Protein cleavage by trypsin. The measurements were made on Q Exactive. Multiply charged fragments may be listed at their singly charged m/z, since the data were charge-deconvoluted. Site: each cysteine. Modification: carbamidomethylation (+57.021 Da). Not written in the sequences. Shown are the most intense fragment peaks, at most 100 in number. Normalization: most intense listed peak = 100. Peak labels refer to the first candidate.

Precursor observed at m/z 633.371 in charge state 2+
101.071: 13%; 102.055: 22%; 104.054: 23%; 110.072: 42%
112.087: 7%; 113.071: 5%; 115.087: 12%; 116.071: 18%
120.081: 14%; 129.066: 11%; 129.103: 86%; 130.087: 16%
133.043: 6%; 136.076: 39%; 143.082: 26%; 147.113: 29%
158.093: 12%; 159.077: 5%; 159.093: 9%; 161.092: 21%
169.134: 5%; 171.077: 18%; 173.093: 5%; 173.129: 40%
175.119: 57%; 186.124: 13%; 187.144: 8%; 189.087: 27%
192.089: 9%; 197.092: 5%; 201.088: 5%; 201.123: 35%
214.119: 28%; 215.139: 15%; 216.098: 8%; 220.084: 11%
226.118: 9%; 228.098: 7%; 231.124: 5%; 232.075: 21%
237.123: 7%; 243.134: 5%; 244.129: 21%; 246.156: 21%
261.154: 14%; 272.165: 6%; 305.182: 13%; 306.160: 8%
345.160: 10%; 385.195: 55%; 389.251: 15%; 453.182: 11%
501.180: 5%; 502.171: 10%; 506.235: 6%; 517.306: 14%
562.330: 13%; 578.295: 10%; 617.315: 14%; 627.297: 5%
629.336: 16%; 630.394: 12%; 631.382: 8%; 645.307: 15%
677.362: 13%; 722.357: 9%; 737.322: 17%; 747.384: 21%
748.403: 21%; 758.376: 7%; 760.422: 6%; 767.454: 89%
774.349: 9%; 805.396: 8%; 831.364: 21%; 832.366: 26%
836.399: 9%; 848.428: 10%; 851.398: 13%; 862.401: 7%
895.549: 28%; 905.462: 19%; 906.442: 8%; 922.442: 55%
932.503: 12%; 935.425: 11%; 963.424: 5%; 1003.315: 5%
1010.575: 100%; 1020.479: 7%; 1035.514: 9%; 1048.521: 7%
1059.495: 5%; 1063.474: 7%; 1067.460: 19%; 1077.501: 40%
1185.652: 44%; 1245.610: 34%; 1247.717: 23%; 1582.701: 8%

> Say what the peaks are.
y1 +R at 175.12 | y3 +TL at 389.25 | y4 +Q at 517.31 | y5 +I at 630.39 | y6 +H at 767.45 | y7 +K at 895.55 | y8 +N(+0.98) at 1010.58 | y9(2+) +I at 562.33 | b2 +AA at 143.08 | y1-17 at 158.09 | a2 at 115.09 | immonium Q at 101.07 | immonium H at 110.07 | immonium R-17 at 112.09

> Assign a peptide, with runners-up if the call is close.
AAIN(+0.98)KHIQTLR 99%

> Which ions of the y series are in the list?
y1, y3, y4, y5, y6, y7, y8 and y9.

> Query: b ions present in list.
b2.